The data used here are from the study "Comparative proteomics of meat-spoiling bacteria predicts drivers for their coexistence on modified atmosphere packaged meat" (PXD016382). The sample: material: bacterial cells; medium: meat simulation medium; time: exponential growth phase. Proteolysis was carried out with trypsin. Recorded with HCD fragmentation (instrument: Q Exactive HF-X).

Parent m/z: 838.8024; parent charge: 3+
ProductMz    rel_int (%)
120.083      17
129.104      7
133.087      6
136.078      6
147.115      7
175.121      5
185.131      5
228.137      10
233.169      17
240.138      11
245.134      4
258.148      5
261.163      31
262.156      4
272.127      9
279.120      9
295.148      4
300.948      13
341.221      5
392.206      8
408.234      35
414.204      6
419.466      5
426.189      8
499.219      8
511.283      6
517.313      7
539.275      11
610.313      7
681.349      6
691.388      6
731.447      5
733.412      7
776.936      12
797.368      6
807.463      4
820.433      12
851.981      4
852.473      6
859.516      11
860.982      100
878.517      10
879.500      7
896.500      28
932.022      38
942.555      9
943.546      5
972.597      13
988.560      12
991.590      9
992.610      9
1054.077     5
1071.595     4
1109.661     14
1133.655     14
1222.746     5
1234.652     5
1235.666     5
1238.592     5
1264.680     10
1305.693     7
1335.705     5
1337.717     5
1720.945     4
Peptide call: LFFMIAAPASGADLHLQTIAALSR
How sure: secure, 99%
PTMs: none | Precursor mass error: +15.5 ppm | Intensity explained: 66% | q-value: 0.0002
Peak labels: 120.083 imm(F), 175.121 y1, 185.131 int(IA), 233.169 a2, 240.138 int(AAP), 245.134 int(MI), 261.163 b2, 262.156 y2, 279.120 int(FM), 295.148 int(FF), 392.206 int(FMI), 408.234 b3, 426.189 int(FFM), 499.219 int(PASGAD), 511.283 a4, 517.313 y5, 539.275 b4, 731.447 y7, 733.412 y14++, 776.936 y15++, 851.981 y17-H2O++, 852.473 y17-NH3++, 859.516 y8, 860.982 y17++, 896.500 y18++, 932.022 y19++, 972.597 y9, 988.560 y20++, 1054.077 y21++, 1109.661 y10, 1222.746 y11, 1720.945 y17
Apparently also in the isolation window: GVDAAMSLLEMAQLTK, charge 2, m/z 839.44; its peaks: 147.115 y1, 272.127 b3, 414.204 b5, 691.388 y6, 820.433 y7, 1264.680 y11